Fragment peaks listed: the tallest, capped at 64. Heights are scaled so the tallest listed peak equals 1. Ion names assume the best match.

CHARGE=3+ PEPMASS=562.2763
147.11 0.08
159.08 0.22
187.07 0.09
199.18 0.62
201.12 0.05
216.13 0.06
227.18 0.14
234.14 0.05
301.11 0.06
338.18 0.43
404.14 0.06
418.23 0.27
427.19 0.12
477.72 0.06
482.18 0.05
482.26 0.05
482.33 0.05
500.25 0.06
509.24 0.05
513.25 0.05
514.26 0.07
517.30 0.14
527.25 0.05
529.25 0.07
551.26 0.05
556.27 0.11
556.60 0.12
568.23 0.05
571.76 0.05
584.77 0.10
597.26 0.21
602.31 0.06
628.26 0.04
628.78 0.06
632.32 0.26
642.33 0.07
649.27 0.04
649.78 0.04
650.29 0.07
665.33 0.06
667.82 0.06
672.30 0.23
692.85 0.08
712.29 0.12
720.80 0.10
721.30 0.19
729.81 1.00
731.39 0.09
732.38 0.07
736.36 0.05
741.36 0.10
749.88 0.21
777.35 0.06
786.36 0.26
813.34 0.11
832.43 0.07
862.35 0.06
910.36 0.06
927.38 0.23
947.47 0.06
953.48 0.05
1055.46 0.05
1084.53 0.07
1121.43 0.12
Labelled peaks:
147.11 y1
159.08 a2
187.07 b2
216.13 y2-H2O
234.14 y2
301.11 b3
418.23 y4
427.19 b8++
477.72 b9++
500.25 y14+++
517.30 y5
527.25 b10++
556.27 p-H2O+++
556.60 p-NH3+++
584.77 b11++
632.32 y6
642.33 y12++
692.85 y13++
731.39 y7
741.36 y14-NH3++
749.88 y14++
832.43 y8
947.47 y9
1084.53 y10
Top hit: N[+0.9840]ANTAKHDTVDVPSSK (confidence 95%)
Modifications: deamidation on N1
Intensity explained: 33%
Bonds covered: 12 of 15
Neutral mass: 1683.807 Da
Residues whose order the peaks leave open: N1-A2, A5-K6, P13-S14

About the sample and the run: Conditions of this sample: material: cell lysate; treatment: vehicle (DMSO); time: 4 h. Peptides were generated by digestion with trypsin. These spectra were measured on Orbitrap Fusion.